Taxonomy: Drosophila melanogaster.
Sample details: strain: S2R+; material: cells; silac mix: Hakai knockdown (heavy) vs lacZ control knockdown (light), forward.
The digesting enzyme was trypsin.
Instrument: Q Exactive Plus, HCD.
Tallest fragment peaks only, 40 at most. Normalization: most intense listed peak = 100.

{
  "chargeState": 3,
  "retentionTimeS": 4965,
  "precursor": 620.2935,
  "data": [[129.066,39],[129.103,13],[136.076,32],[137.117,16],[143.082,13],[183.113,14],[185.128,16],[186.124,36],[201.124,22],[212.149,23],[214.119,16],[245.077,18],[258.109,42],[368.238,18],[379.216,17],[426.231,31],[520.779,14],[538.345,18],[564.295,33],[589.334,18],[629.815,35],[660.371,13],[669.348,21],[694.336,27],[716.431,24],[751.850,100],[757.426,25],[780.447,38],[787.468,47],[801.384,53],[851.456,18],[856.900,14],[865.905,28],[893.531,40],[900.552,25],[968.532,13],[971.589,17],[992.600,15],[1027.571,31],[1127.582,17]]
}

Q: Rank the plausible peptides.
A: GAEVDEMSGADK[Label:13C(6)15N(2)]LESFR[Label:13C(6)15N(4)]
Reliability: 99%
Lower-ranked matches: none in contention

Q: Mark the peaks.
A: {"185.128": "y1+", "520.779": "y9++", "1127.582": "y10+", "564.295": "y10++", "629.815": "y11++", "694.336": "y12++", "751.850": "y13++", "801.384": "y14++", "865.905": "y15++", "129.066": "b2+", "258.109": "b3+", "856.900": "y15-H2O++", "245.077": "int DE"}